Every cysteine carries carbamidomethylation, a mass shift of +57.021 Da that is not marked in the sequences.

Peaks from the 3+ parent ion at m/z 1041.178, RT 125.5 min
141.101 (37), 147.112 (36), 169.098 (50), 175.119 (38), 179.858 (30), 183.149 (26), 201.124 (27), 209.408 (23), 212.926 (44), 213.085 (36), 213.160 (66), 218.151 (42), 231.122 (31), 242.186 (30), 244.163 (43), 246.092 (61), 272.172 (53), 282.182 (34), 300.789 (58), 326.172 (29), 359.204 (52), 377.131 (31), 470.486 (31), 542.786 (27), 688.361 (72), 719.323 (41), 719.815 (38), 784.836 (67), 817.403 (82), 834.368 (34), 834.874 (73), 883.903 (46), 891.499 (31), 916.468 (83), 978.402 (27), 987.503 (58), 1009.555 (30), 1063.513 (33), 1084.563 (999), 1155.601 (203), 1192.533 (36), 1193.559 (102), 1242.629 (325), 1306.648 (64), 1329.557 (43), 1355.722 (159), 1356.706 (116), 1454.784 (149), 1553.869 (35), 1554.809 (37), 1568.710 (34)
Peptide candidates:
1. IKHPTYCYEMNMVVLSAPAVESELSPR | 0.99
Formula: C137H217N35O42S3
Intensity explained: 73%
From protein: Murinoglobulin-1 (Mug1, Q03626)
Observed mass: 3120.512 Da
Order not fixed by the main ion series: I1-K2, H3-Y8, M10-N11, S22-L24
Fragment matches: 141.101 is internal-AP-CO | 169.098 is internal-AP | 175.119 is y1+ | 201.124 is internal-LS | 213.160 is internal-VL | 242.186 is b2+ | 246.092 is internal-MN | 272.172 is y2+ | 359.204 is y3+ | 377.131 is internal-MNM | 542.786 is y10++ | 688.361 is y6+ | 719.323 is b11++ | 784.836 is b12++ | 817.403 is y7+ | 834.368 is b13++ | 883.903 is b14++ | 916.468 is y8+ | 987.503 is y9+ | 1063.513 is b8+ | 1084.563 is y10+ | 1155.601 is y11+ | 1192.533 is b9+ | 1242.629 is y12+ | 1355.722 is y13+ | 1454.784 is y14+ | 1553.869 is y15+

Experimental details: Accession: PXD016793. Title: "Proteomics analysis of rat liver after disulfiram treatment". The sample was prepared from Rattus norvegicus. Sample details: strain: Sprague-Dawley; material: liver; treatment: none (standard diet alone); dose: 0 mg/kg body weight; medium: standard diet; time: 12 weeks. The proteins had been digested by trypsin. Acquired on Q Exactive with HCD.